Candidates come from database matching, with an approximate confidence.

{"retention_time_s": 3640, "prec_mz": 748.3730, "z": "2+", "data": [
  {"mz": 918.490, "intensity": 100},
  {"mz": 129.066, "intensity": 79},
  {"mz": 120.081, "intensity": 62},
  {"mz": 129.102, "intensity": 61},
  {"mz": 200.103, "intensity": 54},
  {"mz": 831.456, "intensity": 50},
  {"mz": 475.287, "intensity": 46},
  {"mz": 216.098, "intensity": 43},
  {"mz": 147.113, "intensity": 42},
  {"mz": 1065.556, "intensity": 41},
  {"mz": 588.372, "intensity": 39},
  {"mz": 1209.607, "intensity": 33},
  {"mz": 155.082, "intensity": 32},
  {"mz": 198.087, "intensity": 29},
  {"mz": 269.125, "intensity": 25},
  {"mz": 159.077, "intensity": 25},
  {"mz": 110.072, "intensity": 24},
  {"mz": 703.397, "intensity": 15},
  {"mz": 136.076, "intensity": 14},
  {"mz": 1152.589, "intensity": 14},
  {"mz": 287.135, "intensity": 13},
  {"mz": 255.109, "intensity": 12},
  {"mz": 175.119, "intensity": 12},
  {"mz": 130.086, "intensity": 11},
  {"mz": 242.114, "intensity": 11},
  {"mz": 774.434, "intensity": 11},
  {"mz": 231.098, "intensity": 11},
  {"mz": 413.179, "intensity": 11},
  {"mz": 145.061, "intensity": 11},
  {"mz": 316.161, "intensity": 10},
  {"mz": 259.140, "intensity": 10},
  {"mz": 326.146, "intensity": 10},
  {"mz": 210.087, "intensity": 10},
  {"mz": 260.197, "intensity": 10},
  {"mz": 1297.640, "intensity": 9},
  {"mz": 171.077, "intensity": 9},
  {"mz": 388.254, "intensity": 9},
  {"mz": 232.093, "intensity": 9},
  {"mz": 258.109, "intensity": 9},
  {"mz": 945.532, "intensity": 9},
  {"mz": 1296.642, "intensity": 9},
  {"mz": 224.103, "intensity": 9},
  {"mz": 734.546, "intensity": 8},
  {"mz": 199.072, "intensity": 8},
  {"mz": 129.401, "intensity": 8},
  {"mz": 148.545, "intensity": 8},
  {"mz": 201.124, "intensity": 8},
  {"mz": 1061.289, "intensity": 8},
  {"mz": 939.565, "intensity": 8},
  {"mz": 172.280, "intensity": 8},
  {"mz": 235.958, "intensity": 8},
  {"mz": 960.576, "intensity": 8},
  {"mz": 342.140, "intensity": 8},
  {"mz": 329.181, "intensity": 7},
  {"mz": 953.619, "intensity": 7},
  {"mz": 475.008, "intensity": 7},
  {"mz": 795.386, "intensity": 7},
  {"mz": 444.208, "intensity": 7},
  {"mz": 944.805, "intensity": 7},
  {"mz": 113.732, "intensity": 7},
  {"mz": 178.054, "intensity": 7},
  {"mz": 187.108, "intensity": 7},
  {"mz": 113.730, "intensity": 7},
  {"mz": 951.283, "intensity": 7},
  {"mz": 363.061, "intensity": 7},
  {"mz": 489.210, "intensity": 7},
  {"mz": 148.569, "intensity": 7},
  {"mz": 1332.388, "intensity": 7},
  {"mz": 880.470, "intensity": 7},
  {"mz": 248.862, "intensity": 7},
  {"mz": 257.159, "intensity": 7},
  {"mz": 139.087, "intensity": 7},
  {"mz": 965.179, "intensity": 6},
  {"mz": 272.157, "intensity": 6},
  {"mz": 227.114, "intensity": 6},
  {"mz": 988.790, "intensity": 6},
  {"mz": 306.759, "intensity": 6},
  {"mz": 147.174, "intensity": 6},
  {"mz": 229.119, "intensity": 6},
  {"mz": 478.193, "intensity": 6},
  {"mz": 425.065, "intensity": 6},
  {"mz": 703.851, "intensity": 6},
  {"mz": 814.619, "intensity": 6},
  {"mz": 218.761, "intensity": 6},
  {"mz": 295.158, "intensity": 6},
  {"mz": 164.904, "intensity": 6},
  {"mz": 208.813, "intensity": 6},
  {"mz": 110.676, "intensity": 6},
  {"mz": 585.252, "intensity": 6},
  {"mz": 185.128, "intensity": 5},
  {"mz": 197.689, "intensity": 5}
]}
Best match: AGASGSFSGADLSQLK
Est. probability: 99%
Mods: none | Molecular formula: C63H102N18O24 | Calculated mass: 1494.7314 Da | Error: +0.0 ppm | Explained intensity: 66% | Bond coverage: 14 of 15 | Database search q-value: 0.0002 | Order not shown by the fragments: A1-G2
Fragment matches:
ion	m/z
y1	147.113
y2	260.197
y3	388.254
y4	475.287
y5	588.372
y6	703.397
y7	774.434
y8	831.456
y9	918.490
y10	1065.556
y11	1152.589
y12	1209.607
y13	1296.642
b2	129.066
b3	200.103
b4	287.135
y1-H2O	129.102
y1-NH3	130.086
y15-H2O++	703.851
b4-H2O	269.125
b5-H2O	326.146
b6-H2O	413.179
a4	259.140
internal SG	145.061
internal AS	159.077
internal SQ-H2O	198.087
internal LS	201.124
internal SQ	216.098
internal DL	229.119
internal SGS	232.093
internal LSQ	329.181
internal DLSQ	444.208
immonium F	120.081
y13 13C	1297.640

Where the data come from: Digestion was done with trypsin. Which instrument? Q Exactive.